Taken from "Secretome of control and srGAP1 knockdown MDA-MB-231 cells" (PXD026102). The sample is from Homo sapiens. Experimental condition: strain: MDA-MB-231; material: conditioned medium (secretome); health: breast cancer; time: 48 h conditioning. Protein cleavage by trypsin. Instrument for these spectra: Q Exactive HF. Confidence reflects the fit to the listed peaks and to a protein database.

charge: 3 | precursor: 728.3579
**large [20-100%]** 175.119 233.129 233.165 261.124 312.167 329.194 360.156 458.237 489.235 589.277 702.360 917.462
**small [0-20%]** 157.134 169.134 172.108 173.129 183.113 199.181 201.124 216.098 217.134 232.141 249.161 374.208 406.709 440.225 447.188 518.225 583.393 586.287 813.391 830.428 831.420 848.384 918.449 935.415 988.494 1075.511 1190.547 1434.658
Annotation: 175.119 is y1 | 232.141 is y2 | 329.194 is y3 | 458.237 is y4 | 589.277 is y5 | 702.360 is y6 | 830.428 is y7 | 917.462 is y8 | 988.494 is y9 | 1075.511 is y10 | 1190.547 is y11 | 1434.658 is y13 | 312.167 is y3-NH3 | 440.225 is y4-H2O | 813.391 is y7-NH3 | 406.709 is y7-H2O 2+ | 233.165 is a2 | 216.098 is internal SQ | 233.129 is internal PY-CO | 261.124 is internal PY | 360.156 is internal DPF | 374.208 is internal PYL | 447.188 is internal PFDS | 489.235 is internal PYLD | 518.225 is internal PFDSA | 586.287 is internal PYLDP
Candidates: {"LFPYLDPFDSASQLMEPGR": "near certain, 99%"}
PTMs: none
Molecular formula: C100H147N23O30S
Mass error: +5.2 ppm
Matched intensity: 86%
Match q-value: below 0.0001
From protein: Iduronate 2-sulfatase (IDS, P22304)
Taxon: Homo sapiens
Residues the ladder does not order: L1-D6, P7-F8